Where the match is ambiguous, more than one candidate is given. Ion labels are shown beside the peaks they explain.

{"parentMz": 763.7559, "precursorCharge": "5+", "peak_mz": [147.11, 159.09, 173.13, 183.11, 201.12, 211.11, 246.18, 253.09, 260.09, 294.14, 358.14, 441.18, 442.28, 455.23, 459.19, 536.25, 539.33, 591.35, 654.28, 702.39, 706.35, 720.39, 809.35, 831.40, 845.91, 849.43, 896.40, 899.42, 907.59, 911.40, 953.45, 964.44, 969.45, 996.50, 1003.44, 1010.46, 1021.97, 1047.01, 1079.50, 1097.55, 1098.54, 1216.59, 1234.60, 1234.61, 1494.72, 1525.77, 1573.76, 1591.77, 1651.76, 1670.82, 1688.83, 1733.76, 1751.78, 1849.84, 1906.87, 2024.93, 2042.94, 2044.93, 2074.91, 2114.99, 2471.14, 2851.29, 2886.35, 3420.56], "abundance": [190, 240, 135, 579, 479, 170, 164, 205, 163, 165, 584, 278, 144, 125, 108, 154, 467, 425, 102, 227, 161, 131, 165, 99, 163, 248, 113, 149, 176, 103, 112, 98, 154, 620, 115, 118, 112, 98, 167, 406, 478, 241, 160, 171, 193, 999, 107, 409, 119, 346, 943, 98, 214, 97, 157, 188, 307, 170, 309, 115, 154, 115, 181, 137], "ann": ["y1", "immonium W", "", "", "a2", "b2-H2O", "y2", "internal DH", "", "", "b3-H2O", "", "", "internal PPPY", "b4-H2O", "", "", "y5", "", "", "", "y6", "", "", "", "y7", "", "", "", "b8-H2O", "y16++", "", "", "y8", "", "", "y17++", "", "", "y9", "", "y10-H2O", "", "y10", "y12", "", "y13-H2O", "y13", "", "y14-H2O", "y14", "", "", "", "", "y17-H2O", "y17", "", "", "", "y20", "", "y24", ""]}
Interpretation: EVM[Oxidation]TVDHTSTNLEWLHGC[Carbamidomethyl]PPPYHTFEEPTFVK (prob. 90%)
Modified residues: oxidation on M3 and carbamidomethylation on C18
Matched intensity: 51%
Backbone bonds with an ion: 15 of 31
Source protein: Cytochrome c oxidase subunit 1 (COX1, Q27PQ3)
Location: 481-512
Measured neutral mass: 3813.743 Da
Order not fixed by the main ion series: E1-T8, S9-L12, E13-L15, G17-C18, P21-Y22, P28-F30

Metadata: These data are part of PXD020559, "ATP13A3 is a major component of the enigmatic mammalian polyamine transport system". Origin (species): Cricetulus griseus. Protease: trypsin. Acquisition was done on Q Exactive HF. Charge deconvolution was applied to those fragments whose charge was readable.